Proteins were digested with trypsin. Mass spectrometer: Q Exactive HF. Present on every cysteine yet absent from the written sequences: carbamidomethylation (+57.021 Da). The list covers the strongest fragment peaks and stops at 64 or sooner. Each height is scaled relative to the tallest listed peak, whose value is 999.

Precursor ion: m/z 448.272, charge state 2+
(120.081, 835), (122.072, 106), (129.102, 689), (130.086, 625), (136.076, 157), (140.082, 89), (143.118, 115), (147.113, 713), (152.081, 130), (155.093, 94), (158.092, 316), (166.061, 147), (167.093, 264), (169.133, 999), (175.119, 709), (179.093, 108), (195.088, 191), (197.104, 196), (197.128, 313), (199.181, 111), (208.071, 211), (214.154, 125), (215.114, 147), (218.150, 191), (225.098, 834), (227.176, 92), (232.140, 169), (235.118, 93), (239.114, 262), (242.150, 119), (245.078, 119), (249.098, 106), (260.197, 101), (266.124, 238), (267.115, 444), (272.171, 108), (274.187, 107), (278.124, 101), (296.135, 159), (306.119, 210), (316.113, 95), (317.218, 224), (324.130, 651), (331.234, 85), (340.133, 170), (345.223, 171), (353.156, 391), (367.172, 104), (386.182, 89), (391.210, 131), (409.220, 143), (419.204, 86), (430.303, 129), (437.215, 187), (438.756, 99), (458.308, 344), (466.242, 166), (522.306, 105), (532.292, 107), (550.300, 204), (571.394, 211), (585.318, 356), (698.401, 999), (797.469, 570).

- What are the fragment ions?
  m/z 147.113: y_1 +K
m/z 260.197: y_2 +I
m/z 317.218: y_3 +G
m/z 430.303: y_4 +I
m/z 225.098: b_2 +SH
m/z 353.156: b_3 +Q
m/z 466.242: b_4 +L
m/z 129.102: y_1-H2O
m/z 130.086: y_1-NH3
m/z 197.104: a_2

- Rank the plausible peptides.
  SHQLIGIK (confident)

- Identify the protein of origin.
  Membrane protein (PMI2171, B4F1N9, Proteus mirabilis), residues 91 to 98.

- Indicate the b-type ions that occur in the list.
  b2, b3 and b4.

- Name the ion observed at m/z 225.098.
  m/z 225.098 is assigned as b_2, that is, the first 2 residues (SH), charge 1+.